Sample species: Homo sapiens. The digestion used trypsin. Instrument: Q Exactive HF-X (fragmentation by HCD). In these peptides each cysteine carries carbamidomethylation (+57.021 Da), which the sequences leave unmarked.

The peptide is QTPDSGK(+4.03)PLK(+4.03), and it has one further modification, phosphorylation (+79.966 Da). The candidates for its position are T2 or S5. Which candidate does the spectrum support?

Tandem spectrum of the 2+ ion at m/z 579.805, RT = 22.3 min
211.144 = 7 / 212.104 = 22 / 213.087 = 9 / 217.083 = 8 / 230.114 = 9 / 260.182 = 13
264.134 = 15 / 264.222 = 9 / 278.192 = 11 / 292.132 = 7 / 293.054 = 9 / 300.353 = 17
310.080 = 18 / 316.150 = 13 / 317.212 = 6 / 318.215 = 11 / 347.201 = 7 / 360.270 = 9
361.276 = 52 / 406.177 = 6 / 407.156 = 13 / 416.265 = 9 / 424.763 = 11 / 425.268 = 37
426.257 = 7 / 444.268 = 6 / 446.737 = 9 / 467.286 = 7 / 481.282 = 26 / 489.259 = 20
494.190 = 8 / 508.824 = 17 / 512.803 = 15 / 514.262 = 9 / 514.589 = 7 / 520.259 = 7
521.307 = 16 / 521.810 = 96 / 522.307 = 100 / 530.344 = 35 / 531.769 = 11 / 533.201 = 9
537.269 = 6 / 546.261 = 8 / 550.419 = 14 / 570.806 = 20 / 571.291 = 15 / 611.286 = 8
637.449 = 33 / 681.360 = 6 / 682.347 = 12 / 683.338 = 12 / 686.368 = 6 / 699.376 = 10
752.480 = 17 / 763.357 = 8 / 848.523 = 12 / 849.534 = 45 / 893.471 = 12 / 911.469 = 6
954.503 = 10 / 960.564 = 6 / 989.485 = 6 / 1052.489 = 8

T2 is the site: QT(+79.97)PDSGK(+4.03)PLK(+4.03). ion(s): y8 2+ at 425.268, y6 at 637.449 and y8 at 849.534 | fits: T2 | does not fit: S5.

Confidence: very strong, 99%
Annotation:
b2-H3PO4	212.104
y2	264.222
b2-NH3	293.054
b2	310.080
y3	361.276
y8-H2O 2+	416.265
y8 2+	425.268
internal PDSGK(+4.03)	489.259
y5	550.419
precursor-H2O 2+	570.806
precursor-NH3 2+	571.291
y6	637.449
y7	752.480
y8	849.534